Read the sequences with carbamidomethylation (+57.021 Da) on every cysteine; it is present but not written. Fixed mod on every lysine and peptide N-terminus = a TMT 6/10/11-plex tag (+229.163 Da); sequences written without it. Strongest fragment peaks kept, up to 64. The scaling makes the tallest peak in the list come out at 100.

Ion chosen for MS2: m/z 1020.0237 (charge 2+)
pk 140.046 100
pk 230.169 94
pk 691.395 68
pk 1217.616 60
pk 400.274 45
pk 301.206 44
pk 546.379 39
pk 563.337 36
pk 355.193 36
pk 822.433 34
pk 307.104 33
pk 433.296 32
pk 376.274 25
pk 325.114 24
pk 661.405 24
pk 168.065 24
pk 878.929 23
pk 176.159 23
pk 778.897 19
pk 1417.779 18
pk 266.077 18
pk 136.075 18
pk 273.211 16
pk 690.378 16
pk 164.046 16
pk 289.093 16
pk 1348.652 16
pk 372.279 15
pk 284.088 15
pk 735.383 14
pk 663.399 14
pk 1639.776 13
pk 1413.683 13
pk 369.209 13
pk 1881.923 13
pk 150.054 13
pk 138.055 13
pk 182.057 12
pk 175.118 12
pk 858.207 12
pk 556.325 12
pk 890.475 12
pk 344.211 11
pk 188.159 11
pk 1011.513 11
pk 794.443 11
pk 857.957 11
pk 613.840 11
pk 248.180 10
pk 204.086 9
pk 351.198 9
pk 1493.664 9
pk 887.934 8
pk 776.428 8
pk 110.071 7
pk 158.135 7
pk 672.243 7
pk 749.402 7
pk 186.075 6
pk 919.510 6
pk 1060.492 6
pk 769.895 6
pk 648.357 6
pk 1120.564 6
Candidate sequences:
  AVYQMPTENDDLGK: strong, 90%
PTMs: only the fixed ones | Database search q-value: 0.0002 | Neutral mass: 2038.033 Da | Stretches of unproven order: T7-E8
Fragment ions:
* 230.169 = tag ion
* 691.395 = b4+
* 1217.616 = y9+
* 400.274 = b2+
* 301.206 = b1+
* 546.379 = y3+
* 563.337 = b3+
* 822.433 = b5+
* 433.296 = y2+
* 376.274 = y1+
* 661.405 = y4+
* 136.075 = imm Y
* 273.211 = a1+
* 1348.652 = y10+
* 372.279 = a2+
* 663.399 = a4+
* 1639.776 = y12+
* 890.475 = y6+
* 1011.513 = p-NH3++
* 794.443 = a5+
* 1493.664 = b11+
* 776.428 = y5+
* 672.243 = internal PTENDD
* 1120.564 = y8+

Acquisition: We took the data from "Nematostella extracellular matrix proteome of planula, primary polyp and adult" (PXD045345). Taxon: Nematostella vectensis. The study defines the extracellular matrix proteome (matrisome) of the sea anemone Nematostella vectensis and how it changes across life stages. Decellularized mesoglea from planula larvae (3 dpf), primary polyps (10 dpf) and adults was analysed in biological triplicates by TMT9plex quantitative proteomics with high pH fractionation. Sample conditions: material: decellularized mesoglea (extracellular matrix). Digestion protease: trypsin. Which instrument? Q Exactive.